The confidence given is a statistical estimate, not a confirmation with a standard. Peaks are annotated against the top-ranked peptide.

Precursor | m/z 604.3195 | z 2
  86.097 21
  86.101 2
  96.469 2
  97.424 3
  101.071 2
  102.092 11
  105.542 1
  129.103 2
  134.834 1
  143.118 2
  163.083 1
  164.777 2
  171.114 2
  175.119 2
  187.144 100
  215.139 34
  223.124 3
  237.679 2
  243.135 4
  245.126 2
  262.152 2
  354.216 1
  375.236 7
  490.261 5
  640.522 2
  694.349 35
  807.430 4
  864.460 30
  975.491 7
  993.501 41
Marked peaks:
- y1 +R, 175.119
- y2 +S, 262.152
- y3 +L, 375.236
- y4 +D, 490.261
- y6 +GF, 694.349
- y7 +L, 807.430
- y8 +G, 864.460
- y9 +E, 993.501
- b2 +TL, 215.139
- y2-NH3, 245.126
- y9-H2O, 975.491
- a2, 187.144
- GL-CO internal, 143.118
- GL internal, 171.114
- LE internal, 243.135
- imm(L/I), 86.097
First choice: TLEGLGFDLSR (99%)
Mods: none
Formula: C53H86N14O18
Monoisotopic mass: 1206.6245 Da
Precursor mass error: -0.0 ppm
Share of listed intensity explained: 90%
Cleavages seen: 8 of 10
Measured neutral mass: 1206.624 Da
Order not fixed by the main ion series: T1-L2, G6-F7

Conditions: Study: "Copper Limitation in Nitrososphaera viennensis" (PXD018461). Species: Nitrososphaera viennensis EN76. Sample conditions: strain: EN76; material: cells; treatment: copper limitation (TETA chelator); time: 13 days; extract: TRIzol protein extract. Protease for the digest: trypsin. MS instrument: Q Exactive Plus. Multiply charged fragments may be listed at their singly charged m/z, since the data were charge-deconvoluted.